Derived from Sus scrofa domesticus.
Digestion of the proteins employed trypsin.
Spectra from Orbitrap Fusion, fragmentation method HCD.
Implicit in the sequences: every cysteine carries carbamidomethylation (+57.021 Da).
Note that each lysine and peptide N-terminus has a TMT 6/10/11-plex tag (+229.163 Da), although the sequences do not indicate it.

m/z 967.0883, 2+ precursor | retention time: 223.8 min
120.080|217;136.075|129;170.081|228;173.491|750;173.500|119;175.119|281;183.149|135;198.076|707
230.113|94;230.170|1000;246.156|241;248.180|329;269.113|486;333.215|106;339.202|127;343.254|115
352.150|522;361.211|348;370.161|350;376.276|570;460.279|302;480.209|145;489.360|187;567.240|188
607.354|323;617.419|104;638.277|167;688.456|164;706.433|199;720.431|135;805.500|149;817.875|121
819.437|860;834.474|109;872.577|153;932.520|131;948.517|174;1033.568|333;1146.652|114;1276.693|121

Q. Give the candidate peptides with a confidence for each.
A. MVFINNIALAQIK, confident

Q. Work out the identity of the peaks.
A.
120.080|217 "imm(F)";136.075|129 "?";170.081|228 "?";173.491|750 "?";173.500|119 "?";175.119|281 "?";183.149|135 "?";198.076|707 "?"
230.113|94 "?";230.170|1000 "tag ion";246.156|241 "?";248.180|329 "?";269.113|486 "?";333.215|106 "a1";339.202|127 "?";343.254|115 "?"
352.150|522 "?";361.211|348 "b1";370.161|350 "?";376.276|570 "y1";460.279|302 "b2";480.209|145 "?";489.360|187 "y2";567.240|188 "?"
607.354|323 "?";617.419|104 "y3";638.277|167 "?";688.456|164 "y4";706.433|199 "?";720.431|135 "b4";805.500|149 "?";817.875|121 "?"
819.437|860 "?";834.474|109 "b5";872.577|153 "y6";932.520|131 "?";948.517|174 "b6";1033.568|333 "?";1146.652|114 "?";1276.693|121 "?"